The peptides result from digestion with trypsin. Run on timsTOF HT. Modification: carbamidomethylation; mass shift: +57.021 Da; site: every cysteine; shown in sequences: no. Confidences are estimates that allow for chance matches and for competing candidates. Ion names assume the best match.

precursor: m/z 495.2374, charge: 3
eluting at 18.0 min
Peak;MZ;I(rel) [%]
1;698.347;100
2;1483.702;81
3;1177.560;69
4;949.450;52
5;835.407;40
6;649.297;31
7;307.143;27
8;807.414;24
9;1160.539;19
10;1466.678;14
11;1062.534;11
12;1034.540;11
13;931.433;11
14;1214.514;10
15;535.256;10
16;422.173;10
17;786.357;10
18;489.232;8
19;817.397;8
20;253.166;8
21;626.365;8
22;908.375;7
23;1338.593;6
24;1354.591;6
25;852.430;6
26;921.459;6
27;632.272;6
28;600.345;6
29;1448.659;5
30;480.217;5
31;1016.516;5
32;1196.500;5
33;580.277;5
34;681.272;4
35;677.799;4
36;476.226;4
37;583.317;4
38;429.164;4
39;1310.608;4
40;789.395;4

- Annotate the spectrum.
  307.143 y2, 422.173 y3, 535.256 y4, 649.297 y5, 786.357 y6, 1214.514 y10, 583.317 b5, 698.347 b6, 835.407 b7, 949.450 b8, 1062.534 b9, 1177.560 b10, 632.272 y5-NH3, 1196.500 y10-H2O, 253.166 b2-NH3, 817.397 b7-H2O, 931.433 b8-H2O, 1160.539 b10-NH3, 580.277 b10-H2O^2, 807.414 a7, 921.459 a8, 1034.540 a9, 489.232 parent-H2O^3, 1483.702 parent, 429.164 int. PESD, 480.217 int. DHNI

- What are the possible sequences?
  LRPESDHNIDCK
Reliability: 99%

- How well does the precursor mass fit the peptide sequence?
  Compared with the calculated m/z (495.2368), the error amounts to +1.2 ppm.

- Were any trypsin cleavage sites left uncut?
  Missed cleavages: none.

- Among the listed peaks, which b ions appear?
  b5, b6, b7, b8, b9 and b10.